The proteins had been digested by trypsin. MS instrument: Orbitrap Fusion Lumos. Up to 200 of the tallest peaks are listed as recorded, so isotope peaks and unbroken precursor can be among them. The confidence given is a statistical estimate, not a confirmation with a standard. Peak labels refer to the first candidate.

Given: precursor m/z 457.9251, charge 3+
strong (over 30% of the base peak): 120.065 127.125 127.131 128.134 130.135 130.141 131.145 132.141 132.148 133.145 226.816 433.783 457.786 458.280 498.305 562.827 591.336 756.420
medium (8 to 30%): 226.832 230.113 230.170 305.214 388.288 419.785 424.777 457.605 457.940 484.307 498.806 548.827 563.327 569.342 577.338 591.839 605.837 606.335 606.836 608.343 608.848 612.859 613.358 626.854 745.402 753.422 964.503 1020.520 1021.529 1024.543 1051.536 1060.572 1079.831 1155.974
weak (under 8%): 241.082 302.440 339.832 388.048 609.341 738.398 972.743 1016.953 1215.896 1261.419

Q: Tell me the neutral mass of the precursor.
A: With 1.00728 as the proton mass, (m/z − 1.00728) × 3 = 1370.753 Da.

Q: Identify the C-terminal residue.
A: Threonine, symbol T.

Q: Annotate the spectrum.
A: 120.065 y1 +T | 433.783 b2^2+ +[TMTpro]-EK[TMTpro] | 498.305 b3^2+ +E | 562.827 b4^2+ +E | 591.336 b5^2+ +G | 626.854 b6^2+ +A | 230.113 y3-H2O | 424.777 b2-H2O^2+ | 305.214 cleaved tag | 127.125 tag reporter | 127.131 tag reporter | 128.134 tag reporter | 130.135 tag reporter | 130.141 tag reporter | 131.145 tag reporter | 132.141 tag reporter | 132.148 tag reporter | 133.145 tag reporter | 498.806 b3^2+ M+1 | 563.327 b4^2+ M+1 | 591.839 b5^2+ M+1

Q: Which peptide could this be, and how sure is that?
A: [TMTpro]-EK[TMTpro]EEGAT (95%)

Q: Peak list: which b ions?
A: b2, b3, b4, b5 and b6.

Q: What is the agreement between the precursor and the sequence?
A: Calculated m/z: 457.9252; error: -0.3 ppm.

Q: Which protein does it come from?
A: Lipoprotein signal peptidase (lspA, Q6MI15), residues 163 to 169.